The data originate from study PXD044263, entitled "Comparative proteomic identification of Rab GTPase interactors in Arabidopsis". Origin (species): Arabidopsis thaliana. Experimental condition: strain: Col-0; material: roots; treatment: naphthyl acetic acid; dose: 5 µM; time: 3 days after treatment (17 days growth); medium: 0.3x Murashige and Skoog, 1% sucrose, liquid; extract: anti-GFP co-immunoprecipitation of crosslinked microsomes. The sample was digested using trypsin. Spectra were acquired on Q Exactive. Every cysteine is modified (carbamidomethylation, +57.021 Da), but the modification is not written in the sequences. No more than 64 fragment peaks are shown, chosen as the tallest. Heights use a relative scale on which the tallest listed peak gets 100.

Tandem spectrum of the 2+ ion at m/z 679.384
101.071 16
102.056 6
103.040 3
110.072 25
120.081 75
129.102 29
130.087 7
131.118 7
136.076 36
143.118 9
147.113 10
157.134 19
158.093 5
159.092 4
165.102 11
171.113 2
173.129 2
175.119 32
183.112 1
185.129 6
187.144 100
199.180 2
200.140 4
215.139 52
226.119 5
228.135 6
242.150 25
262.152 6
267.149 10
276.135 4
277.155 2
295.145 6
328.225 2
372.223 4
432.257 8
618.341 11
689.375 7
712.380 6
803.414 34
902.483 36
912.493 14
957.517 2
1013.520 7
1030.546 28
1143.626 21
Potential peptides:
1) TIIQVNAWAVSR (confidence 99%)
Chemical formula: C61H100N18O17 | Theoretical neutral mass: 1356.7514 Da | Explained intensity: 59% | Bond coverage: 9 of 11 | Order not shown by the fragments: T1-I2, A9-V10
Marked peaks: 101.071 = imm. Q; 143.118 = internal-AV-CO; 158.093 = y1-NH3; 159.092 = imm. W; 171.113 = internal-AV; 175.119 = y1; 187.144 = a2; 200.140 = internal-QV-CO; 215.139 = b2; 228.135 = internal-QV; 242.150 = internal-IQ; 262.152 = y2; 328.225 = b3; 432.257 = y4; 618.341 = y5; 689.375 = y6; 803.414 = y7; 902.483 = y8; 1013.520 = y9-NH3; 1030.546 = y9; 1143.626 = y10